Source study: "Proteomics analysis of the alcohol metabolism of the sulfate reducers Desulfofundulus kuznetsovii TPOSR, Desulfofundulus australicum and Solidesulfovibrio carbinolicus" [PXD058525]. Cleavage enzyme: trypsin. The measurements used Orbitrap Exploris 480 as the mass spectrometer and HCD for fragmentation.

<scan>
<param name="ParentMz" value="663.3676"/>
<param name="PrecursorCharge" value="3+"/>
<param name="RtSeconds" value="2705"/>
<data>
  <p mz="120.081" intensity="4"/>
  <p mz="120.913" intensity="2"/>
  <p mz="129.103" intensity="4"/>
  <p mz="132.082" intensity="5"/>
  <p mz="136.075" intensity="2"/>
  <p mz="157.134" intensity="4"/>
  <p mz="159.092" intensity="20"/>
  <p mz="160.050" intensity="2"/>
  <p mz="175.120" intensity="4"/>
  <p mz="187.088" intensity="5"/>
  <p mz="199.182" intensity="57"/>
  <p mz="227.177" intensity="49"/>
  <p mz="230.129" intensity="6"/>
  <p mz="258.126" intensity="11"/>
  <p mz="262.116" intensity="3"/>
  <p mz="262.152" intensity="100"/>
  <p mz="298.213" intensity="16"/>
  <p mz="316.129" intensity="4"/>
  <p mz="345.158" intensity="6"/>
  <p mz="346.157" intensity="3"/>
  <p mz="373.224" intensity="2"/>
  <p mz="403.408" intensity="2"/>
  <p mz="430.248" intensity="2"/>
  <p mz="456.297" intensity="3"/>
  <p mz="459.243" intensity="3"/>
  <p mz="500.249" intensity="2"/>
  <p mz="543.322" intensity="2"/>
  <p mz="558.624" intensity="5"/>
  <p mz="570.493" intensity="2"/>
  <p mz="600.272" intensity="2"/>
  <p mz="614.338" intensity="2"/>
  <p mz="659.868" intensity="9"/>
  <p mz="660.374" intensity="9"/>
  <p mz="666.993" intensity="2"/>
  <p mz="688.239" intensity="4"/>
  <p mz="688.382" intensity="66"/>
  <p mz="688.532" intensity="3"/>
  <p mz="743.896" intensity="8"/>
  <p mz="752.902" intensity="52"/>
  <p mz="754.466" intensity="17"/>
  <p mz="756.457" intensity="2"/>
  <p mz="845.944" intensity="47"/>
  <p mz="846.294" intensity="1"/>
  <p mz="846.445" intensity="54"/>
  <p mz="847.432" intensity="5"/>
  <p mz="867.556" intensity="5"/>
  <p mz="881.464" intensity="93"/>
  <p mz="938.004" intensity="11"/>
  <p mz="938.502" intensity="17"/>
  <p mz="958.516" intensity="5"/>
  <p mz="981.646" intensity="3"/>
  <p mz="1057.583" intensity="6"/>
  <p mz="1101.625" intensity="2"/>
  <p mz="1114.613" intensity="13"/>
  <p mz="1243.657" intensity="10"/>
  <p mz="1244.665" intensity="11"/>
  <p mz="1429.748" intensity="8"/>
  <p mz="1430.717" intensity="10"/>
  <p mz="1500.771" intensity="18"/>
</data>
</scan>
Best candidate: ILAWEGPFVFVRVPDSR, confident
Calculated mass: 1987.0680 Da
Mass error: +6.5 ppm
Explained intensity: 79%
Bonds covered: 8 of 16
Neutral mass: 1987.081 Da
Order taken from the database: P7-D15
Fragment ions: 262.152 = y(2)+, 881.464 = y(15)++, 688.382 = y(12)++, 199.182 = a(2)+, 846.445 = y(14)++ M+1, 752.902 = y(13)++, 227.177 = b(2)+, 845.944 = y(14)++, 159.092 = immonium W, 938.502 = y(16)++ M+1, 298.213 = b(3)+, 258.126 = int(AW), 938.004 = y(16)++, 660.374 = y(11)++ M+1, 659.868 = y(11)++, 743.896 = y(13)-H2O++, 230.129 = int(AW-CO), 1057.583 = y(9)-NH3+, 958.516 = y(8)-NH3+, 120.081 = immonium F, 316.129 = int(WE), 175.120 = y(1)+, 500.249 = int(LAWE)